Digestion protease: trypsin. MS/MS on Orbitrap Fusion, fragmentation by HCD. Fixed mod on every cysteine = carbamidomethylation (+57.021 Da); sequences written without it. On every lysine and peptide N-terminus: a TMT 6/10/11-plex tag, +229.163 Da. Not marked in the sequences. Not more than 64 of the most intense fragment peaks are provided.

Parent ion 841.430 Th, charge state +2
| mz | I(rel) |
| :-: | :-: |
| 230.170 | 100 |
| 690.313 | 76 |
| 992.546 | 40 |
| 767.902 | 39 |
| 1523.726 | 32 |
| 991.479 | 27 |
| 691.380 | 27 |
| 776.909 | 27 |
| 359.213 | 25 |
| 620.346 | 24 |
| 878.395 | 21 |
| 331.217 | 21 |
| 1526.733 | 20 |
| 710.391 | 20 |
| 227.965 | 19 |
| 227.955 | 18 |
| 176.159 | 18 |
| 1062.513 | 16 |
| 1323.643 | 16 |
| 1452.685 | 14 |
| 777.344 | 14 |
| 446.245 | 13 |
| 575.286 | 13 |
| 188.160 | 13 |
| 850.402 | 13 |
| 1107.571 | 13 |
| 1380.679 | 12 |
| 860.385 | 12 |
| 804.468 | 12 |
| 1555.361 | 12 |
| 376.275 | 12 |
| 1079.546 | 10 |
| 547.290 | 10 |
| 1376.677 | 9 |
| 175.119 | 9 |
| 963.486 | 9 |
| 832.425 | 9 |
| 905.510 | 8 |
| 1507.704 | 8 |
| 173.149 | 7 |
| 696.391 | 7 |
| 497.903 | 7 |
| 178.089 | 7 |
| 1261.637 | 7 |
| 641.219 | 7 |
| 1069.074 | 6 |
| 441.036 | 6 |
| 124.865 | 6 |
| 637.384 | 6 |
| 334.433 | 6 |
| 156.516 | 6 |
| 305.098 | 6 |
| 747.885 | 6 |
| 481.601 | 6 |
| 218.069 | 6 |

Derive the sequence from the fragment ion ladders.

The precursor at m/z 841.430 with charge 2+ has a neutral mass of 1680.845 Da.

y series, C-terminal end first, starting from the mass of water plus a proton (19.018):
y ion 620.346: +601.328 = a stretch that the mass alone does not identify
y ion 691.380: +71.034 = A
y ion 804.468: +113.088 = L/I
y ion 905.510: +101.042 = T
y ion 992.546: +87.036 = S
y ion 1107.571: +115.025 = D
y ion 1323.643: +216.072 = a gap (could be D + T, or E + S, in either order)
Interval from the last y ion to the full peptide (MH+): 358.21 = E with the terminal +229.16

We read the b series from the N-terminus, starting from a proton (1.007):
b1 359.213: +358.206 = E with the terminal +229.16
b2 446.245: +87.032 = S
b3 575.286: +129.041 = E
b4 690.313: +115.027 = D
b5 777.344: +87.031 = S
b6 878.395: +101.051 = T
b7 991.479: +113.084 = L/I
b8 1062.513: +71.034 = A
(MH+ - H2O) less the final b ion: 601.33 = a stretch that the mass alone does not identify

Partial sequence: ESEDSTLA[gap 601.328]. Any L could be I.

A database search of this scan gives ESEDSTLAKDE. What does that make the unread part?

The gap of 601.328 is K[TMT6plex]DE, calculated 601.327.
Total: 1680.846 Da calculated, 1680.845 Da from the precursor.

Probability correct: 99%
Fragment ions: whole tag = 230.170 | a(1) = 331.217 | b(1) = 359.213 | b(2) = 446.245 | a(3) = 547.290 | b(3) = 575.286 | y(3) = 620.346 | b(4) = 690.313 | y(4) = 691.380 | b(9)^2 = 710.391 | b(10)^2 = 767.902 | b(5) = 777.344 | y(5) = 804.468 | parent-H2O^2 = 832.425 | a(6) = 850.402 | b(6)-H2O = 860.385 | b(6) = 878.395 | y(6) = 905.510 | a(7) = 963.486 | b(7) = 991.479 | y(7) = 992.546 | b(8) = 1062.513 | y(8) = 1107.571 | y(10) = 1323.643